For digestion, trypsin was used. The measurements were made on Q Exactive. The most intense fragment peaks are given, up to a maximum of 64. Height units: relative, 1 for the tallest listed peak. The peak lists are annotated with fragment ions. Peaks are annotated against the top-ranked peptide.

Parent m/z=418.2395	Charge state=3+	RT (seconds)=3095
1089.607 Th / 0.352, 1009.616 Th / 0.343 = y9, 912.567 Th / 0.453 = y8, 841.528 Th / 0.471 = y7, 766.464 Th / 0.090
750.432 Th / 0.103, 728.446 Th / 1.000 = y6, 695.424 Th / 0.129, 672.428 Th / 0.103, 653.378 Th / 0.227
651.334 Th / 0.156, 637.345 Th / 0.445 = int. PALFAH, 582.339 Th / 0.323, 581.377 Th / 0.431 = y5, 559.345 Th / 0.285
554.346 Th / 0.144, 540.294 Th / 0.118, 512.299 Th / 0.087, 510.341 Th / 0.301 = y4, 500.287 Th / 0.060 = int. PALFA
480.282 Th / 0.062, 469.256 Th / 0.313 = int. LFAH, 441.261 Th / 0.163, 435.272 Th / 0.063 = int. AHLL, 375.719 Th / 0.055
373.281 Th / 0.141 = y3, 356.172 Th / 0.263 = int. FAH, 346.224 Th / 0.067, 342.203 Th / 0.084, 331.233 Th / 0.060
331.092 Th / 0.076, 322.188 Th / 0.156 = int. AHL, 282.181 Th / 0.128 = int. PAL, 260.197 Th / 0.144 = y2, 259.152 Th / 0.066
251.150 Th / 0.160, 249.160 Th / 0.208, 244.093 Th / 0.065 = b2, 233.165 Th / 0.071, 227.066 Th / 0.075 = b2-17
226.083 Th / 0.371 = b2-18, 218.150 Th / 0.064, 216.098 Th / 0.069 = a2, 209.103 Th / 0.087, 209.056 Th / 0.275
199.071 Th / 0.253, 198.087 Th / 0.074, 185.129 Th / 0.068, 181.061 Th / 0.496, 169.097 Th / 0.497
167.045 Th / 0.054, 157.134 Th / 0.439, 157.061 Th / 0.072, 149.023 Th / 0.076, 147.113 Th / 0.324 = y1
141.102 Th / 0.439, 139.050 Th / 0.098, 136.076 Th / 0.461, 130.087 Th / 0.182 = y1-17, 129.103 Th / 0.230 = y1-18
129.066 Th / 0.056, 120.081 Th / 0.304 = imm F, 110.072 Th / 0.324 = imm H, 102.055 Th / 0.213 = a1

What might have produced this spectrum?
ENPALFAHLLK
Reliability: 99%
Not ruled out: none in contention

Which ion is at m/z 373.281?
For m/z 373.281, the assignment is y3: the last 3 residues (LLK), charge 1+.

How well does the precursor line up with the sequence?
Calc. m/z 418.2398, error -0.7 ppm.